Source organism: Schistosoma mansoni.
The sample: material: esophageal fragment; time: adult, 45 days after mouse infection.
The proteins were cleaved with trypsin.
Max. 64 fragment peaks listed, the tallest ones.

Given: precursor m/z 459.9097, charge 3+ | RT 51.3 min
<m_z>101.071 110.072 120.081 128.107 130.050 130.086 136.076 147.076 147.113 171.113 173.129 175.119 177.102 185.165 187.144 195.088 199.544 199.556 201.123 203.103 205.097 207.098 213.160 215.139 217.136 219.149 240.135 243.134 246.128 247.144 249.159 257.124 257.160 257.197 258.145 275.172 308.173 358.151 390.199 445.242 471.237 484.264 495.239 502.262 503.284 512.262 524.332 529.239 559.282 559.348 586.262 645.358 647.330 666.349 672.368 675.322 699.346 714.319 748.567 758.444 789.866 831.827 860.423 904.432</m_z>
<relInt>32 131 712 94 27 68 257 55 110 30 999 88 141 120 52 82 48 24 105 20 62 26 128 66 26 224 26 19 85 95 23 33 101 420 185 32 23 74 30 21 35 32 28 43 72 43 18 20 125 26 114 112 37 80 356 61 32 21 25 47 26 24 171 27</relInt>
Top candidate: SIGFIGHYLDQK, very high
Mods: none | Chemical formula: C64H96N16O18 | Calculated mass: 1376.7089 Da | Precursor mass error: -1.1 ppm | Bond coverage: 8 of 11 | From protein: ATP citrate synthase (A0A5K4FAY3) | Protein's organism: Schistosoma mansoni
Explained peaks: Imm-Q (101.071); Imm-H (110.072); Imm-F (120.081); y1-NH3 (130.086); Imm-Y (136.076); y1 (147.113); IG internal (171.113); a2 (173.129); GF-CO internal (177.102); GH internal (195.088); b2 (201.123); GF internal (205.097); b3-H2O (240.135); y2-H2O (257.160); b3 (258.145); y2 (275.172); IGH internal (308.173); GHY internal (358.151); y3 (390.199); IGHY internal (471.237); y4 (503.284); HYLD internal (529.239); y5 (666.349); y7 (860.423)